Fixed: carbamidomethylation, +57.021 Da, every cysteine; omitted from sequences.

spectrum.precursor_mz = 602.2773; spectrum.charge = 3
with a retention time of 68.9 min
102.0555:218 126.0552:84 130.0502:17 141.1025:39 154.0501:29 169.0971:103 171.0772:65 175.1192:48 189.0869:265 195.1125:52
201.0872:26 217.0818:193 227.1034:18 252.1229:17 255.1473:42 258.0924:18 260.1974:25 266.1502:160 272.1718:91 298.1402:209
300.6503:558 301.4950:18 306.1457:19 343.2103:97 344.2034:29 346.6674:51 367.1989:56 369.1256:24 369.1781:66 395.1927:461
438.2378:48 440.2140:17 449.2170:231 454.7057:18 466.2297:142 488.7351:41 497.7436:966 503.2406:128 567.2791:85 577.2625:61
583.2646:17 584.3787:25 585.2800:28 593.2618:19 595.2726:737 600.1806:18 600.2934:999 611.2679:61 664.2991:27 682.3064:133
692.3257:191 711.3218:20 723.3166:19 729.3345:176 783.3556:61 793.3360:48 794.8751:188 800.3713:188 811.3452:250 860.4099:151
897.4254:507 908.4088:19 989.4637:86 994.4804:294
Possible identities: {"SEPPAEAEPPAEPCAPR": "high"}
Molecular formula: C76H117N21O28S
Theoretical neutral mass: 1803.8098 Da
Precursor mass error: +0.2 ppm
Backbone bonds with an ion: 12 of 16
Source protein: Eukaryotic translation initiation factor 3 subunit B (EIF3B, A0A8V0ZC55)
Location: 105-121
Species: Gallus gallus
Residues whose order the peaks leave open: S1-E2, P3-E6
Ions assigned:
102.0555:218[imm E] 126.0552:84[none] 130.0502:17[none] 141.1025:39[int. PA-CO] 154.0501:29[none] 169.0971:103[int. PA] 171.0772:65[none] 175.1192:48[y1] 189.0869:265[a2] 195.1125:52[int. PP]
201.0872:26[int. AE] 217.0818:193[b2] 227.1034:18[int. EP] 252.1229:17[y4++] 255.1473:42[y2-NH3] 258.0924:18[int. PC] 260.1974:25[none] 266.1502:160[int. PPA] 272.1718:91[y2] 298.1402:209[int. PAE]
300.6503:558[y5++] 301.4950:18[none] 306.1457:19[none] 343.2103:97[y3] 344.2034:29[none] 346.6674:51[none] 367.1989:56[none] 369.1256:24[none] 369.1781:66[int. PAEA] 395.1927:461[int. EPPA]
438.2378:48[none] 440.2140:17[y8-H2O++] 449.2170:231[y8++] 454.7057:18[none] 466.2297:142[int. PPAEA] 488.7351:41[y9-H2O++] 497.7436:966[y9++] 503.2406:128[y4] 567.2791:85[none] 577.2625:61[none]
583.2646:17[y5-NH3] 584.3787:25[none] 585.2800:28[none] 593.2618:19[b6-H2O] 595.2726:737[int. PPAEAE] 600.1806:18[none] 600.2934:999[y5] 611.2679:61[b6] 664.2991:27[b7-H2O] 682.3064:133[b7]
692.3257:191[none] 711.3218:20[y6-H2O] 723.3166:19[none] 729.3345:176[y6] 783.3556:61[a8] 793.3360:48[b8-H2O] 794.8751:188[y15++] 800.3713:188[y7] 811.3452:250[b8] 860.4099:151[none]
897.4254:507[y8] 908.4088:19[b9] 989.4637:86[none] 994.4804:294[y9]

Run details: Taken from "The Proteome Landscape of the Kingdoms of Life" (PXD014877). Conditions of this sample: organism: Gallus gallus; fraction: high-pH fraction 7. Digestion protease: trypsin. The mass spectrometer used was Q Exactive, with HCD as the fragmentation method.